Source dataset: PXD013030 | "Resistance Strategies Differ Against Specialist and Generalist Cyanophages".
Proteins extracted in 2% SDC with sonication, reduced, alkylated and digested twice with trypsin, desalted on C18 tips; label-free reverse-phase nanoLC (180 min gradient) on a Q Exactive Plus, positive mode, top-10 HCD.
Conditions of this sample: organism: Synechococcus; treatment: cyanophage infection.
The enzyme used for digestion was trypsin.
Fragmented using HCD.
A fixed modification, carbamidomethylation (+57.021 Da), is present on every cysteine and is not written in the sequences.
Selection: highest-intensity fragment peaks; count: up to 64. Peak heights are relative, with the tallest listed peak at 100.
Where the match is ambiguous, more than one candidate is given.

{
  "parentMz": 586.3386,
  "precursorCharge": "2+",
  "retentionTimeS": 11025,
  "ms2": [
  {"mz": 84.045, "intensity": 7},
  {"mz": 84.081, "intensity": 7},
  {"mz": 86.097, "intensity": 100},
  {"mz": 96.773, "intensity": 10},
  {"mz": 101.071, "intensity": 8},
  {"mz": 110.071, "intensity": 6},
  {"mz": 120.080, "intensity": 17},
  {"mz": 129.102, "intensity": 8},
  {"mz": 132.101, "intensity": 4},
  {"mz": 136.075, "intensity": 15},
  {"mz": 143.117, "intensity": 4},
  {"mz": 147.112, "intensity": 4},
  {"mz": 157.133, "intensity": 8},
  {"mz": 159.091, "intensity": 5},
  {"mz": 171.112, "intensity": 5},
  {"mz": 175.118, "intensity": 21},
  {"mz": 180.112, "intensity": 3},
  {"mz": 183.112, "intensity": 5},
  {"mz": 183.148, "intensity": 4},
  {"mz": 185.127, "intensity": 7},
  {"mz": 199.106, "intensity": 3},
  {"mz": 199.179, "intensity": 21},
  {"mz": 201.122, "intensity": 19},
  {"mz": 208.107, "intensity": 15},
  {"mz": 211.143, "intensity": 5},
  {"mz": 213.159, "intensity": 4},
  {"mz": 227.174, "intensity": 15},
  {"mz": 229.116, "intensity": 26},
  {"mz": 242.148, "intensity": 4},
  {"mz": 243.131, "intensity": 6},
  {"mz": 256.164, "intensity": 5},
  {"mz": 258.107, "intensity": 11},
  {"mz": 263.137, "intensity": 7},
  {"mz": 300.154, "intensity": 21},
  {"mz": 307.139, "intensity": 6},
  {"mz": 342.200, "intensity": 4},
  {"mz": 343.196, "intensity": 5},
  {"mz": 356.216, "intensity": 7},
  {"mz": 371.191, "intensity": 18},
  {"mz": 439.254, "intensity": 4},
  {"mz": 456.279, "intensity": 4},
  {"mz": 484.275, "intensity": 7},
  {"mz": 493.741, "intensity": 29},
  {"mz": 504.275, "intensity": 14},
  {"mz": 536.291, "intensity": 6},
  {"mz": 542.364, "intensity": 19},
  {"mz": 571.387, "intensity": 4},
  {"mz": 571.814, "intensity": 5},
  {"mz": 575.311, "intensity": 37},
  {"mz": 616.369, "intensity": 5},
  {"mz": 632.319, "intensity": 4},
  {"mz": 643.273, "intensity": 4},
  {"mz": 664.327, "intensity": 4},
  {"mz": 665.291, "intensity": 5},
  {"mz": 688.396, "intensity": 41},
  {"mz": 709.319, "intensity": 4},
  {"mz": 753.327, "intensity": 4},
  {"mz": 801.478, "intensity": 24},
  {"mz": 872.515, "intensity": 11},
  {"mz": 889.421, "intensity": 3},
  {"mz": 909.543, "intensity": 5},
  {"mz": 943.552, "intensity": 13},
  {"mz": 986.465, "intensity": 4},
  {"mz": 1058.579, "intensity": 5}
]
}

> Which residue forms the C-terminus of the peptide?
Arginine (R).

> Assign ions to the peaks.
175.118 [y1+], 504.275 [y4+], 575.311 [y5+], 688.396 [y6+], 801.478 [y7+], 872.515 [y8+], 943.552 [y9+], 1058.579 [y10+], 229.116 [b2+], 300.154 [b3+], 371.191 [b4+], 484.275 [b5+], 201.122 [a2+], 343.196 [a4+], 456.279 [a5+], 157.133 [int AL-CO], 185.127 [int AL], 199.179 [int LL-CO], 227.174 [int LL], 243.131 [int LE], 256.164 [int AAL], 258.107 [int DAA], 84.045 [imm E-H2O], 86.097 [imm L/I]

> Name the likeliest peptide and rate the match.
1. LDAALLASLER (prob. 0.99)

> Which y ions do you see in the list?
y1, y4, y5, y6, y7, y8, y9 and y10.

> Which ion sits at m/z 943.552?
m/z 943.552 is assigned as y9+, that is, the last 9 residues (AALLASLER), charge 1+.

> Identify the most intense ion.
The ion observed at m/z 86.097 is imm L/I. It represents the immonium ion of leucine or isoleucine.